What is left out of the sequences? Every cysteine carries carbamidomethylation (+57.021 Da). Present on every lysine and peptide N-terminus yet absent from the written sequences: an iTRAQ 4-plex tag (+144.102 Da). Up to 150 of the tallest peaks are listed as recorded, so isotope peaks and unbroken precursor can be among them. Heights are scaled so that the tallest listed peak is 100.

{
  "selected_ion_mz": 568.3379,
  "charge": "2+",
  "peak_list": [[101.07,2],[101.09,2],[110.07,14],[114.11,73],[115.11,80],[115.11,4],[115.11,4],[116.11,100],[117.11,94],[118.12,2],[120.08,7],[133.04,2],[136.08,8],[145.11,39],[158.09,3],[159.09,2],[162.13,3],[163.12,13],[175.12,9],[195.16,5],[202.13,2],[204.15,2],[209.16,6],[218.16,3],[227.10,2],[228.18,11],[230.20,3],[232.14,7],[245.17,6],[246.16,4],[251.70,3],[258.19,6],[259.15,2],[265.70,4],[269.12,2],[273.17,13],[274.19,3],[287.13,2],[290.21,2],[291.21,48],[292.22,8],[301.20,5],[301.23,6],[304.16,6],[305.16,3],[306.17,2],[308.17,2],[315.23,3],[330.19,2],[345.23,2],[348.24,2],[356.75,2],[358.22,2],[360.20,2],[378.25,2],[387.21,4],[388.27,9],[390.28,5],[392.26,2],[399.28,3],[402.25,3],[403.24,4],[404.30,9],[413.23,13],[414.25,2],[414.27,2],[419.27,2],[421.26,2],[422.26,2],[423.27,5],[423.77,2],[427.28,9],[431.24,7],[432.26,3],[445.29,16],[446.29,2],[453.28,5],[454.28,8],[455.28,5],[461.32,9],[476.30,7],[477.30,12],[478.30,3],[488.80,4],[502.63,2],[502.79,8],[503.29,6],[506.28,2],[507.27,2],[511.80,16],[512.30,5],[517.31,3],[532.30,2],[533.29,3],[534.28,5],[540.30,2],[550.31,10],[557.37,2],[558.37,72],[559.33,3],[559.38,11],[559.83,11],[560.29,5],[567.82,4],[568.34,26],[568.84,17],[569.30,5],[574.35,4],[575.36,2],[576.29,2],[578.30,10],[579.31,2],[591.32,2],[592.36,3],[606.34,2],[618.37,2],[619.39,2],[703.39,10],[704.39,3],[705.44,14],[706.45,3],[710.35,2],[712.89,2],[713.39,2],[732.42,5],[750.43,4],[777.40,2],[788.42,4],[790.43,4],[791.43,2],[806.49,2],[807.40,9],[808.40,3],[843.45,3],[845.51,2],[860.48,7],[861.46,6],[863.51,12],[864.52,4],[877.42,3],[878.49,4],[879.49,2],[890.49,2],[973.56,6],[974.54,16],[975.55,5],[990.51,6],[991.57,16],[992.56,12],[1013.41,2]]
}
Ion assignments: 404.30 (y2 +KI) | 461.32 (y3 +G) | 558.37 (y4 +P) | 705.44 (y5 +F) | 806.49 (y6 +T) | 863.51 (y7 +G) | 432.26 (y7++) | 273.17 (b1 +Q) | 330.19 (b2 +G) | 431.24 (b3 +T) | 578.30 (b4 +F) | 502.79 (b7++ +PGK) | 413.23 (b3-H2O) | 245.17 (a1) | 403.24 (a3) | 550.31 (a4) | 559.33 (p-H2O++) | 559.83 (p-NH3++) | 568.34 (p++) | 427.28 (internal PGK) | 574.35 (internal FPGK) | 101.07 (imm Q) | 120.08 (imm F) | 145.11 (whole tag) | 114.11 (reporter) | 115.11 (reporter) | 115.11 (reporter) | 115.11 (reporter) | 116.11 (reporter) | 117.11 (reporter) | 118.12 (reporter iso1) | 559.38 (y4 iso1) | 568.84 (p++ iso1) | 579.31 (b4 iso1) | 706.45 (y5 iso1) | 864.52 (y7 iso1)
Putative peptide: QGTFPGKI (confidence 99%)
Calculated mass: 1134.6641 Da; Bond coverage: 7 of 7; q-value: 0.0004; Protein: Cytochrome c oxidase subunit 6B2 (Cox6b2, Q80ZN9); Location: 81-88; Taxon: Mus musculus; Stretches of unproven order: none

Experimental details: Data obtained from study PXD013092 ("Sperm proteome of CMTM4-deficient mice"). The sample was prepared from Mus musculus. The protease used was trypsin. Which instrument? Q Exactive.